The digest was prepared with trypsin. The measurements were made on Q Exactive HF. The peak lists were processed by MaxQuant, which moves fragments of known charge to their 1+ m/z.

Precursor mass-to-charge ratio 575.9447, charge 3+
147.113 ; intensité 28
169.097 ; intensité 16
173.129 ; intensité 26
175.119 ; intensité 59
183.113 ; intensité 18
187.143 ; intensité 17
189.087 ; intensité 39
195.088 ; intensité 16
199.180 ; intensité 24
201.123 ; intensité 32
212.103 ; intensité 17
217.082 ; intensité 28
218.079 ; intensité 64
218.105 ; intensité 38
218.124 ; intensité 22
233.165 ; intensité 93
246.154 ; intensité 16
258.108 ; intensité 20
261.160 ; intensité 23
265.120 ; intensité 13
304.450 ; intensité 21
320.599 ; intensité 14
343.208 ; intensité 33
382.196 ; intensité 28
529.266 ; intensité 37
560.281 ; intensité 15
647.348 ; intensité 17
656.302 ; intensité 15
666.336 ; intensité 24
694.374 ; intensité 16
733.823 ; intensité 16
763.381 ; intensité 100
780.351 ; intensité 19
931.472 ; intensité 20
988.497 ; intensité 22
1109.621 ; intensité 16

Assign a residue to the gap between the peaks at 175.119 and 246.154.
For a gap of 71.035, the match is alanine (A), with residue mass 71.037.

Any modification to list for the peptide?
No modifications to list.

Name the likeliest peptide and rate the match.
* FLSESSSGPAPHGEPAR (very strong, 99%)

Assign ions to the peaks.
763.381 (y7); 233.165 (a2); 175.119 (y1); 189.087 (int(SE-CO)); 529.266 (y5); 343.208 (y3); 201.123 (int(LS)); 382.196 (y7 2+); 217.082 (int(SE)); 173.129 (int(LS-CO)); 666.336 (y6); 261.160 (b2); 988.497 (y10); 931.472 (y9); 183.113 (int(LS-H2O)); 195.088 (int(HG)); 169.097 (int(PA)); 246.154 (y2)

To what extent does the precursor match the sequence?
Since the calculated m/z is 575.9445, the error works out to +0.3 ppm.

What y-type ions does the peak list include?
y1, y2, y3, y5, y6, y7, y9 and y10.